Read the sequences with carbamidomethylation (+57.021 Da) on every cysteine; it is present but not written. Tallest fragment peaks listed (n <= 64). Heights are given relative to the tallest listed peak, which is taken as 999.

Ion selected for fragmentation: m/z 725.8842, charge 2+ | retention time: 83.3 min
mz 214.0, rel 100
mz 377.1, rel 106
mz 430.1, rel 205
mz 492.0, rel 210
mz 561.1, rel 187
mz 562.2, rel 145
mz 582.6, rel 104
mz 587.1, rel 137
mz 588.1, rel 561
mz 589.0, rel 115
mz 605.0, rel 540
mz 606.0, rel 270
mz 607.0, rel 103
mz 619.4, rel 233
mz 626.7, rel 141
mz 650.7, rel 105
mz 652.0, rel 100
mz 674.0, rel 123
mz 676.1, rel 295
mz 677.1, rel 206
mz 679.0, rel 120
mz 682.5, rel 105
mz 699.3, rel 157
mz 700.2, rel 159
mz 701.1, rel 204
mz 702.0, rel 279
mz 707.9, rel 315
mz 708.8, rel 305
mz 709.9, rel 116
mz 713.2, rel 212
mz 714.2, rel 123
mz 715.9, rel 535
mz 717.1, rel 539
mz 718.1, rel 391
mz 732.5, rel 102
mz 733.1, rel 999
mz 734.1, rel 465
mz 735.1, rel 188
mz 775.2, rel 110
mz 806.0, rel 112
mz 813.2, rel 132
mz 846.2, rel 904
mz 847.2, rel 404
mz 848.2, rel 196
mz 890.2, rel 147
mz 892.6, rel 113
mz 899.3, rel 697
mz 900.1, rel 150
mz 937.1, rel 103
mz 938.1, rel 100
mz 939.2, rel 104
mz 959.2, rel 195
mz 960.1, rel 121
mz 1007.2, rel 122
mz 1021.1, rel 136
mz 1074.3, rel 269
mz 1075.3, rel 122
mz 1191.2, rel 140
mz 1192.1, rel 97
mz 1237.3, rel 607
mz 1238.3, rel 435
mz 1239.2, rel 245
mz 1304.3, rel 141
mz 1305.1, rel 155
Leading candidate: NVYDIIGDMGLLK, 0.99
Explained intensity: 57%; Bond coverage: 10 of 12; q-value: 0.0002; Measured neutral mass: 1449.754 Da; Order not shown by the fragments: N1-V2, G10-L11
Ions assigned: b2 = 214.0, b3 = 377.1, y4 = 430.1, b4 = 492.0, y5 = 561.1, b5-H2O = 587.1, b5-NH3 = 588.1, b5-NH3 isotope = 589.0, b5 = 605.0, b5 isotope = 606.0, y6 = 676.1, b6-NH3 = 701.1, prec-H2O++ = 717.1, y7 = 733.1, y7 isotope = 734.1, b7 = 775.2, y8 = 846.2, y8 isotope = 847.2, b8 = 890.2, y9 = 959.2, y9 isotope = 960.1, b9 = 1021.1, y10 = 1074.3, y10 isotope = 1075.3, b11 = 1191.2, b11 isotope = 1192.1, y11 = 1237.3, y11 isotope = 1238.3, b12 = 1304.3

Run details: Cleaved with trypsin. Which fragmentation method? CID. Low-resolution MS/MS; allow 0.5 m/z on fragment masses.